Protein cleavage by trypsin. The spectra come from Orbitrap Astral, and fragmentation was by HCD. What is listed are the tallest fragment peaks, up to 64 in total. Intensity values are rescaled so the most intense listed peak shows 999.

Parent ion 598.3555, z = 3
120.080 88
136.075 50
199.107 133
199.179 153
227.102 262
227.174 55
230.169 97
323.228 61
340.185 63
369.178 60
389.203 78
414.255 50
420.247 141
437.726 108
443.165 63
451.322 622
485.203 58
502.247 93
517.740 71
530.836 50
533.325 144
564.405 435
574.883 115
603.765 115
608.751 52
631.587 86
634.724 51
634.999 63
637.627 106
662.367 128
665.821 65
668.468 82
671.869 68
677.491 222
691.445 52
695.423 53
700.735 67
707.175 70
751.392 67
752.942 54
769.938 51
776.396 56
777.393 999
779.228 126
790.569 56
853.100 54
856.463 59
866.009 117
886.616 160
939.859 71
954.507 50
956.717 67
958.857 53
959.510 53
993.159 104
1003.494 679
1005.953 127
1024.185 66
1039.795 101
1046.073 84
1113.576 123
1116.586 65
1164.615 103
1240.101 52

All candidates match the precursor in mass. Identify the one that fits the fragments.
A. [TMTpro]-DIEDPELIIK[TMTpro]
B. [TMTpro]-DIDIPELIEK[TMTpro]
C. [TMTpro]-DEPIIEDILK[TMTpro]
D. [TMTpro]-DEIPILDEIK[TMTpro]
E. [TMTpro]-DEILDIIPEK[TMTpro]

A, sequence [TMTpro]-DIEDPELIIK[TMTpro]. Matches among the b and y ions: 10 for A, 3 for B, 5 for C, 4 for D and 3 for E.

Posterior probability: 99%
Identified fragments:
mz,ion
199.11,int PE-CO
199.18,int LI-CO
227.10,int PE
227.17,int LI
340.19,int PEL
420.25,b_1
451.32,y_1
533.33,b_2
564.41,y_2
662.37,b_3
677.49,y_3
777.39,b_4
790.57,y_4
1003.49,b_6
1116.59,b_7